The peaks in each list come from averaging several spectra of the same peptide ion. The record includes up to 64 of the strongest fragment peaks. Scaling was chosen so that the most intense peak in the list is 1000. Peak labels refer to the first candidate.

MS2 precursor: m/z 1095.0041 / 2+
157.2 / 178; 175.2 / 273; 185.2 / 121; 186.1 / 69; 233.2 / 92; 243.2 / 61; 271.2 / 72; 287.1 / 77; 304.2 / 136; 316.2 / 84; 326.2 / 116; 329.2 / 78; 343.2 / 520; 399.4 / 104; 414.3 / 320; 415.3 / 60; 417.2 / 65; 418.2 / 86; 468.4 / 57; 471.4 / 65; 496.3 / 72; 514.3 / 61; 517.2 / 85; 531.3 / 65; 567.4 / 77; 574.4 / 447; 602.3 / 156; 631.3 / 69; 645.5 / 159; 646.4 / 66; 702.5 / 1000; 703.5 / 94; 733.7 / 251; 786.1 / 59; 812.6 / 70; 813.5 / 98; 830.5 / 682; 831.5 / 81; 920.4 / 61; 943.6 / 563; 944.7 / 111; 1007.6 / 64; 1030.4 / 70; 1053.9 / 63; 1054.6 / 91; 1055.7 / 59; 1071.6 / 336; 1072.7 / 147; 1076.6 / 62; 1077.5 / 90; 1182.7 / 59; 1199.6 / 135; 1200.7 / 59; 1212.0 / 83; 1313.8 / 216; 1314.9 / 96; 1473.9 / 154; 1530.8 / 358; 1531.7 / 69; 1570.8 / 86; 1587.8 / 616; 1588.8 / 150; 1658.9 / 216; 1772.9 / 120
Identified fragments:
175.2 → y1
343.2 → y3
414.3 → y4
574.4 → y5
645.5 → y6
702.5 → y7
830.5 → y8
943.6 → y9
1071.6 → y10
1199.6 → y11
1313.8 → y12
1473.9 → y13
1530.8 → y14
1587.8 → y15
1658.9 → y16
1772.9 → y17
185.2 → b2
316.2 → b3
417.2 → b4
531.3 → b5
602.3 → b6
326.2 → y3-NH3
812.6 → y8-H2O
813.5 → y8-NH3
1054.6 → y10-NH3
1182.7 → y11-NH3
1570.8 → y15-NH3
399.4 → b4-H2O
514.3 → b5-NH3
631.3 → a7
157.2 → a2 or y1-H2O
415.3 → y4 iso1
646.4 → y6 iso1
703.5 → y7 iso1
831.5 → y8 iso1
944.7 → y9 iso1
1055.7 → y10-NH3 iso1
1072.7 → y10 iso1
1200.7 → y11 iso1
1314.9 → y12 iso1
1531.7 → y14 iso1
1588.8 → y15 iso1
ID: AIMTNAGGC(cam)NQQLQGAC(cam)APAR [99%]
Mods: carbamidomethylation on C9 and carbamidomethylation on C17
Elemental formula: C86H145N31O30S3
Monoisotopic mass: 2187.9936 Da
Intensity explained: 82%
Bond coverage: 18 of 20
Residues whose order the peaks leave open: A1-I2, P19-A20

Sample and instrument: organism=Zea mays. Fragmentation | HCD. Fragments were measured at unit resolution, so match them within 0.5 m/z.